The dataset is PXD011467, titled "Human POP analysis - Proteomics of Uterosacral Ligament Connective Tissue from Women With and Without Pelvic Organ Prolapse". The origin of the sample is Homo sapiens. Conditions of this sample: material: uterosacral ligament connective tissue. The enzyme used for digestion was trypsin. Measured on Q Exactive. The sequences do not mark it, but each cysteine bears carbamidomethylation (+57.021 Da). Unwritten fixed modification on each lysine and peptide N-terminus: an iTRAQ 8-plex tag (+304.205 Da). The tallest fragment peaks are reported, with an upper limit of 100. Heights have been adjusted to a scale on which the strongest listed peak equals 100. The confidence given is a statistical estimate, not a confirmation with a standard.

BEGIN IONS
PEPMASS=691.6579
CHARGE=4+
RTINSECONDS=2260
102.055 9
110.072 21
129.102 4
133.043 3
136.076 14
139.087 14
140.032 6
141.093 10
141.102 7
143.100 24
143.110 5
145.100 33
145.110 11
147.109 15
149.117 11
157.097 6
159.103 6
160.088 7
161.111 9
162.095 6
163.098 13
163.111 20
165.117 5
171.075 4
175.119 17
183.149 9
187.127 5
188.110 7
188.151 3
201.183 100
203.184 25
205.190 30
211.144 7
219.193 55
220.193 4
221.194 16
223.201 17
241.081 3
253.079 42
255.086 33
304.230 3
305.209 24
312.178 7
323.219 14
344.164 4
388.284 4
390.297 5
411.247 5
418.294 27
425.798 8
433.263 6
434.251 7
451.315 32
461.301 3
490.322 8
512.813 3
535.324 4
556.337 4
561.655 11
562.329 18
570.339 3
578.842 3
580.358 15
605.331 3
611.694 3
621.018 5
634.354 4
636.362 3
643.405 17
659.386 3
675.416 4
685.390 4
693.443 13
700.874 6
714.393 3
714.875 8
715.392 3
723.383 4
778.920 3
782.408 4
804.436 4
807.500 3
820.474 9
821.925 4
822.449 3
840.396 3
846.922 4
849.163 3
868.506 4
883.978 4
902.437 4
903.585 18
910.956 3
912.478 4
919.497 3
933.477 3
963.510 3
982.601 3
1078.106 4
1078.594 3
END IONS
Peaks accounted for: 451.315 (y1), 580.358 (y2), 693.443 (y3), 903.585 (y5), 418.294 (b1), 425.798 (b2++), 490.322 (b3++), 570.339 (b4++), 714.875 (b6++), 621.018 (b7+++), 883.978 (y9-H2O++), 390.297 (a1), 102.055 (E immonium), 133.043 (C(cam) immonium)
Rank 1: LKECCEKPLLEK (confidence 0.90)
Molecular formula: C94[13C]28H211N29[15N]4O33S2
Calculated mass: 2762.6109 Da
Mass error: -3.0 ppm
Matched intensity: 15%
Source protein: Albumin (ALB, P02768)
Observed mass: 2762.602 Da